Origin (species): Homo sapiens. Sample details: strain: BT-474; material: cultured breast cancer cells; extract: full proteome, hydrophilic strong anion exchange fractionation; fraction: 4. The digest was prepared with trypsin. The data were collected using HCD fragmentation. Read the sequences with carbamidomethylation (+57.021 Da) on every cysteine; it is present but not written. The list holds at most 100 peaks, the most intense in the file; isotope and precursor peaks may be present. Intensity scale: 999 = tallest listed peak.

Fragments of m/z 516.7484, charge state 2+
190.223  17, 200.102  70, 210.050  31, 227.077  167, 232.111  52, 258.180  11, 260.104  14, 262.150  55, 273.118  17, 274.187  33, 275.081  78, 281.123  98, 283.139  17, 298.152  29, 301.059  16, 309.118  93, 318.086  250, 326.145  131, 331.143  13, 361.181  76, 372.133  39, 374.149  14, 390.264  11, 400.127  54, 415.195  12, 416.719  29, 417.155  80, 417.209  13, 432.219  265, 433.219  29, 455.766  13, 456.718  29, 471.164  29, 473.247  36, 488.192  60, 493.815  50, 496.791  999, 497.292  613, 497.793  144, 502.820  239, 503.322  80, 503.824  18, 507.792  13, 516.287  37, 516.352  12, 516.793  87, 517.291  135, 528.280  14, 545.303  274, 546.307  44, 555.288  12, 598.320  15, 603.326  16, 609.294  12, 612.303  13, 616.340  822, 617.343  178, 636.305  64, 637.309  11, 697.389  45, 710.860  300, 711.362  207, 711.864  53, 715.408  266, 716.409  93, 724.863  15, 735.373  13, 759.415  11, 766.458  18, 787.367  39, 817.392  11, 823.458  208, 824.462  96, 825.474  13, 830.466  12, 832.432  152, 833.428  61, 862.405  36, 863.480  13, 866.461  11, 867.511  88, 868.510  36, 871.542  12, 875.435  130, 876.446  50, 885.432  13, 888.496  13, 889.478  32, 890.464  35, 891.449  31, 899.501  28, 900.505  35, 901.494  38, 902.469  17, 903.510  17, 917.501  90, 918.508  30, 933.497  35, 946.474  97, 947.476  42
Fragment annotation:
y2-17: 273.12
b2-17: 301.06
b2: 318.09
internal CVA: 331.14
y3: 361.18
b3-17: 400.13
y4-17: 415.20
b3: 417.16
y4: 432.22
y4 isotope: 433.22
b4-17: 471.16
b4: 488.19
y5-17: 528.28
y5: 545.30
y5 isotope: 546.31
y6: 616.34
y6 isotope: 617.34
y7: 715.41
y7 isotope: 716.41
y8: 875.44
y8 isotope: 876.45
Top hit: [+43.0058]-NCVAIAADR
Confidence: 99%
Calculated monoisotopic mass: 1031.4818 Da; Precursor error: +0.4 ppm; Bond coverage: 6 of 8; Protein match: Proteasome subunit beta type-3 (PSMB3, P49720); Position in protein: 18-26; Protein's organism: Homo sapiens; Precursor neutral mass: 1031.482 Da; Residues whose order the peaks leave open: A7-R9